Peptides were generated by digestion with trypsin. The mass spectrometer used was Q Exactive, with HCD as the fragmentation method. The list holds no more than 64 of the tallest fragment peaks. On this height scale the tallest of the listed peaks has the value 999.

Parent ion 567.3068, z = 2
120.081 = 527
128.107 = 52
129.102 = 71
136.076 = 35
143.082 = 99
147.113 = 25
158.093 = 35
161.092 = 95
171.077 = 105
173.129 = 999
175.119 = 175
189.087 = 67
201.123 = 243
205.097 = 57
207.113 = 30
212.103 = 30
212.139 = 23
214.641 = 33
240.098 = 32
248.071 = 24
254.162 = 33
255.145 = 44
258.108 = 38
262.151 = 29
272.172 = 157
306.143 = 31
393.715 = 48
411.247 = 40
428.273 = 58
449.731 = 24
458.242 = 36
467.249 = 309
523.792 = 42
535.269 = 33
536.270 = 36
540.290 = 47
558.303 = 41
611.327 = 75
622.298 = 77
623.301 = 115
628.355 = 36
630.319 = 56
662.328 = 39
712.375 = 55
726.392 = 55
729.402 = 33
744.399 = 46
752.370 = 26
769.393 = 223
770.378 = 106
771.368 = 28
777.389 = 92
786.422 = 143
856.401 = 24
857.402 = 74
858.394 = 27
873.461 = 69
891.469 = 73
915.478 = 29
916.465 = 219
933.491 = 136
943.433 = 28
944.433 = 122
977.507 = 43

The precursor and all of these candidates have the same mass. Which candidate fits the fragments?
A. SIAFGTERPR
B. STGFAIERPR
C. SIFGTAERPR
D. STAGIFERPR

Result: C, SIFGTAERPR. How many b and y ions match? 7 for A, 5 for B, 11 for C and 5 for D.

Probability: 99%
Annotated peaks: 173.129 a2, 120.081 immonium F, 467.249 y8²⁺, 201.123 b2, 769.393 y7-NH3, 916.465 y8-NH3, 175.119 y1, 272.172 y2, 786.422 y7, 933.491 y8, 611.327 y5-NH3, 428.273 y3, 205.097 int(FG), 712.375 y6-NH3, 393.715 y7²⁺, 540.290 y4-NH3, 255.145 y2-NH3, 523.792 y9²⁺, 558.303 parent-H2O²⁺, 411.247 y3-NH3, 628.355 y5, 458.242 y8-H2O²⁺, 158.093 y1-NH3, 729.402 y6, 254.162 y2-H2O, 306.143 int(FGT), 915.478 y8-H2O